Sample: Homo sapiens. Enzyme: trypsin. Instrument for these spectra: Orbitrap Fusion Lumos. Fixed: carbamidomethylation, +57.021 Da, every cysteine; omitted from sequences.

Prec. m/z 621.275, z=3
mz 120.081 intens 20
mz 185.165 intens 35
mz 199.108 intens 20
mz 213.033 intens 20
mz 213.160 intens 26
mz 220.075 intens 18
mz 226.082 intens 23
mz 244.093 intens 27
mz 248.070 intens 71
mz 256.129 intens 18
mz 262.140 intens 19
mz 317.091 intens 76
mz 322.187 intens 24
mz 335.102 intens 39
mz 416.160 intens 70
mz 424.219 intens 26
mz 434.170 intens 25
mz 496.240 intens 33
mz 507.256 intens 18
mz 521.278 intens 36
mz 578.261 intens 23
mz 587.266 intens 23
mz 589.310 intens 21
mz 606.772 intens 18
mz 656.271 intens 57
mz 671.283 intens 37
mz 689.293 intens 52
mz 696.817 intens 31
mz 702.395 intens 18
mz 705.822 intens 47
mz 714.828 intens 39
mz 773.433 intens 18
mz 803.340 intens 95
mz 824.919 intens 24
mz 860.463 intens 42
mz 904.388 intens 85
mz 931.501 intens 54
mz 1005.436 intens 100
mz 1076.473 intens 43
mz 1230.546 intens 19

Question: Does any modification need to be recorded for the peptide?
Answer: The answer is no.

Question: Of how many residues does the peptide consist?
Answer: Peptide length = 17 residues.

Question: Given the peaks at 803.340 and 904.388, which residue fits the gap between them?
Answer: They sit 101.048 apart, and that matches threonine (T) (residue mass 101.048).

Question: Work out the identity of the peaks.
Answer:
  262.140 y2 +DK
  496.240 y4 +SF
  656.271 y5 +C
  803.340 y6 +F
  904.388 y7 +T
  1005.436 y8 +T
  1076.473 y9 +A
  587.266 y10^2 +P
  1230.546 y11 +G
  714.828 y13^2 +PT
  248.070 b2 +SC
  335.102 b3 +S
  434.170 b4 +V
  689.293 b7 +PTG
  578.261 y10-18^2
  606.772 y11-18^2
  705.822 y13-18^2
  317.091 b3-18
  416.160 b4-18
  671.283 b7-18
  220.075 a2
  199.108 internal PT
  256.129 internal PTG
  424.219 internal PTGPA
  120.081 imm F

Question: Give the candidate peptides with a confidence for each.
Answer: SCSVPTGPATTFCSFDK, probability 0.99

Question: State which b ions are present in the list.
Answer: b2, b3, b4 and b7.

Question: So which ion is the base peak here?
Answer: m/z 1005.436 is assigned as y8, that is, the last 8 residues (TTFCSFDK), charge 1+.

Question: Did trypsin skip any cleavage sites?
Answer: Count: 0.

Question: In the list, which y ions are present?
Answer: y2, y4, y5, y6, y7, y8, y9, y10, y11 and y13.